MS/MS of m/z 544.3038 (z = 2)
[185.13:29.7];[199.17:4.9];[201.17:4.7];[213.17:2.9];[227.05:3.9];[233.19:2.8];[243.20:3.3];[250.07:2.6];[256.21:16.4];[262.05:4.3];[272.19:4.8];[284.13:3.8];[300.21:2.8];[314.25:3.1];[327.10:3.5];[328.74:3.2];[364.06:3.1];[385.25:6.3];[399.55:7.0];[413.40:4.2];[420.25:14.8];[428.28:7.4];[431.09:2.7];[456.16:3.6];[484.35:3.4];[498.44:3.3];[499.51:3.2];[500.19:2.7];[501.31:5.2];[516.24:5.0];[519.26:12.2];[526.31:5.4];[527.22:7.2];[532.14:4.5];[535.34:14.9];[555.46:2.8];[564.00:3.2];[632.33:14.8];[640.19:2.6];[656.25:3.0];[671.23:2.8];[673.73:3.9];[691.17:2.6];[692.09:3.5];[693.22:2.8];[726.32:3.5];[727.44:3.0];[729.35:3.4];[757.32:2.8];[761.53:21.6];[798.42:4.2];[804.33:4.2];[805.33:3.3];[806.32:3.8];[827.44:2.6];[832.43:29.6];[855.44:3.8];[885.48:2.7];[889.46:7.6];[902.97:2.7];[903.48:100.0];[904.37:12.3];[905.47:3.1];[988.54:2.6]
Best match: AIAAELVSADK (99%)
PTMs: none; Molecular formula: C47H82N12O17; Theoretical neutral mass: 1086.5921 Da; Precursor error: +0.9 ppm; Backbone bonds with an ion: 7 of 10; Observed mass: 1086.593 Da
Peak labels: 185.13 [b2], 256.21 [b3], 262.05 [y2], 420.25 [y4], 428.28 [a5], 456.16 [b5], 501.31 [y5-H2O], 519.26 [y5], 535.34 [precursor-H2O^2], 632.33 [y6], 761.53 [y7], 832.43 [y8], 885.48 [y9-H2O], 903.48 [y9], 904.37 [y9 iso1]

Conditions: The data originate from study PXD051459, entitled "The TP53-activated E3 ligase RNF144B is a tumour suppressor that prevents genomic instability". Organism: Mus musculus. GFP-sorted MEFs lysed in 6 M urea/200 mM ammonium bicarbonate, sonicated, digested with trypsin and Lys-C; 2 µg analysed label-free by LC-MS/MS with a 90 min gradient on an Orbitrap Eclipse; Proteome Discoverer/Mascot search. Sample conditions: material: oncogene-expressing (E1A, HRas G12V) mouse embryonic fibroblasts; genotype: Rnf144b knockdown (shRNA); medium: DMEM with 10% FBS. The proteins had been digested by trypsin. Acquisition details: instrument Orbitrap Eclipse, fragmentation HCD. Fragment tolerance: 0.5 m/z.